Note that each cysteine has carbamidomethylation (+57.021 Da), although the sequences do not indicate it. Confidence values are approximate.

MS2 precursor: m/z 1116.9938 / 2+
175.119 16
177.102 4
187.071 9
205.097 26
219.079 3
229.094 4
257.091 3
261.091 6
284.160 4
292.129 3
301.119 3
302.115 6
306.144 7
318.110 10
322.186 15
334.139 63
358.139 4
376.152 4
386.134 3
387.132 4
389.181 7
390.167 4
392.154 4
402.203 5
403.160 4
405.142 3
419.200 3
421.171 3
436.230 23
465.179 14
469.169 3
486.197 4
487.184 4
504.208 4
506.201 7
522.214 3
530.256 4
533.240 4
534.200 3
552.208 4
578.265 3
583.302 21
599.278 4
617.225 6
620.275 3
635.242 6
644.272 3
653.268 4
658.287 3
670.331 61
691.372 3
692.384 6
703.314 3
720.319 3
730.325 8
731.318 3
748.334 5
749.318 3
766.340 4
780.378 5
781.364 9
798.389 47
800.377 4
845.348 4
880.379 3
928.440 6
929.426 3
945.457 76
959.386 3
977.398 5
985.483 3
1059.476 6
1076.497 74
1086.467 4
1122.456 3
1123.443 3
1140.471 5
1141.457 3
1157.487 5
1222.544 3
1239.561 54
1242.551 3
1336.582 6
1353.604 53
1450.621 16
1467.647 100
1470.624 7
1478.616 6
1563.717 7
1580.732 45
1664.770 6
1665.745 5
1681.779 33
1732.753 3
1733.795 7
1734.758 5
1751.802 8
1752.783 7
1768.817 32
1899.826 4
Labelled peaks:
175.119 y1
322.186 y2
436.230 y3
583.302 y4
670.331 y5
798.389 y6
945.457 y7
1076.497 y8
1239.561 y9
1353.604 y10
1467.647 y11
1580.732 y12
1681.779 y13
1768.817 y14
205.097 b2
334.139 b3
465.179 b4
552.208 b5
766.340 b7
880.379 b8
1157.487 b10
419.200 y3-NH3
780.378 y6-H2O
781.364 y6-NH3
1059.476 y8-NH3
1222.544 y9-NH3
1336.582 y10-NH3
1450.621 y11-NH3
1563.717 y12-NH3
534.200 b5-H2O
748.334 b7-H2O
977.398 b9-NH3
1140.471 b10-NH3
177.102 a2
306.144 a3
187.071 int(GE)
219.079 int(MS)
229.094 int(NN)
261.091 int(EM)
318.110 int(GEM)
392.154 int(NNY)
405.142 int(GEMS)
Plausible peptides:
- FGEMSTLNNYMFQSFNFR [99%]
Calculated mass: 2231.9768 Da; Mass error: -1.7 ppm; Intensity explained: 78%; Bond coverage: 16 of 17; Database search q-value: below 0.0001; Organism: Bacillus atrophaeus; Order taken from the database: F1-G2

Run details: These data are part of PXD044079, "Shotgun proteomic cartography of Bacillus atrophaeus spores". The biological source of the sample is Bacillus atrophaeus ATCC 9372. Experimental condition: strain: ATCC 9372; material: spores; extract: SDS-PAGE single band, trypsin digest. Peptides were generated by digestion with trypsin. Measured on Q Exactive HF.